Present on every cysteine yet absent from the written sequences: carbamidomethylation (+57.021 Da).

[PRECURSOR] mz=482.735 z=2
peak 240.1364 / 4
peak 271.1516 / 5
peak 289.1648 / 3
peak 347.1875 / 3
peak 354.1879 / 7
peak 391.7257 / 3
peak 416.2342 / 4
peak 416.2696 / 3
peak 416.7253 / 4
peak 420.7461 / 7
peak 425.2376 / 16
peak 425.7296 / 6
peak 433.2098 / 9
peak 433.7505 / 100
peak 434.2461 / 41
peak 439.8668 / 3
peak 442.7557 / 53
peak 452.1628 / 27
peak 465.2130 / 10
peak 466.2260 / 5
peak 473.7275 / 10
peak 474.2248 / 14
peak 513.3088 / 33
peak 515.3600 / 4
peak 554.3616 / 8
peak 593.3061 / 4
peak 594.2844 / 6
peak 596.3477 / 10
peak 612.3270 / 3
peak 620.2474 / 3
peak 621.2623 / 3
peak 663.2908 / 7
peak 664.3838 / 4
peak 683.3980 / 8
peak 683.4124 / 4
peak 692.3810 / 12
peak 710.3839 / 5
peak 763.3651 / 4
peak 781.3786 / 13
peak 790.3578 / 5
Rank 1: NRT(+79.97)PAAVR
Confidence: 99%
Modifications: phosphorylation on T3
Chemical formula: C36H66N15O14P
Calculated monoisotopic mass: 963.4651 Da
Explained intensity: 49%
Cleavages seen: 5 of 7
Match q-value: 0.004
Protein's organism: Homo sapiens
Fragment annotation: {"b2": 271.1516, "b3-H3PO4": 354.1879, "y4": 416.2696, "precursor-H3PO4²⁺": 433.7505, "b3": 452.1628, "precursor-H2O²⁺": 473.7275, "precursor-NH3²⁺": 474.2248, "y5": 513.3088, "b6-H3PO4": 593.3061, "y6-H3PO4": 596.3477, "b5": 620.2474, "b7-H3PO4": 692.3810, "b7": 790.3578}

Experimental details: In terms of species, the sample is from Homo sapiens. Digestion enzyme: trypsin. The experiment used autoflex as its mass spectrometer.